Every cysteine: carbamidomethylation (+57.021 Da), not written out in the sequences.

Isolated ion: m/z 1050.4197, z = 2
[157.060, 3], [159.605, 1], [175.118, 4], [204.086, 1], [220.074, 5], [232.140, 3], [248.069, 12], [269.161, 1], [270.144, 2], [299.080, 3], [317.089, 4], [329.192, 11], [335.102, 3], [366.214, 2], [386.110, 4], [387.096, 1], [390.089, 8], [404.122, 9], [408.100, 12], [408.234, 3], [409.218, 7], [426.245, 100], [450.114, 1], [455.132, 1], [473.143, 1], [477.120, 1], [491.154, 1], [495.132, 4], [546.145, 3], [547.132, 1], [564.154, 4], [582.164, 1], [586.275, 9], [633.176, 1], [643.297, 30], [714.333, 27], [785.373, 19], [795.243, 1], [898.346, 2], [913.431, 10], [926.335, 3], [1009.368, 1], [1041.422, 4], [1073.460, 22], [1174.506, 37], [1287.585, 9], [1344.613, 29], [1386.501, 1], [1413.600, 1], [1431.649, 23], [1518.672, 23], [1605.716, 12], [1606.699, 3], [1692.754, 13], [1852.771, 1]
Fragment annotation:
y1: 175.118
y2: 232.140
y3: 329.192
y4: 426.245
y5: 586.275
y6: 643.297
y7: 714.333
y8: 785.373
y9: 913.431
y10: 1073.460
y11: 1174.506
y12: 1287.585
y13: 1344.613
y14: 1431.649
y15: 1518.672
y16: 1605.716
y17: 1692.754
y18: 1852.771
b2: 248.069
b3: 408.100
b4: 495.132
b5: 582.164
b9: 926.335
b13: 1386.501
y4-H2O: 408.234
y4-NH3: 409.218
b3-H2O: 390.089
b4-H2O: 477.120
b5-H2O: 564.154
b8-H2O: 795.243
b10-H2O: 1009.368
a2: 220.074
parent-H2O^2+: 1041.422
internal-SCS-H2O: 317.089
internal-SCS: 335.102
First choice: CSCSSSSGLTCQAAGCPPGR
Match probability: 0.99
Other possibilities: none close
Share of listed intensity explained: 91%
Cleavages seen: 18 of 19
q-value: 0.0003
Organism: Homo sapiens
Measured neutral mass: 2098.825 Da
Order taken from the database: C1-S2

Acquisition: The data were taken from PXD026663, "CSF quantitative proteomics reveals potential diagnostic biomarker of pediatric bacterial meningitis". Origin (species): Homo sapiens. Conditions of this sample: material: cerebrospinal fluid. Proteins were proteolysed with trypsin. MS instrument: Q Exactive. The software merged each recognised isotope cluster into one peak at charge 1.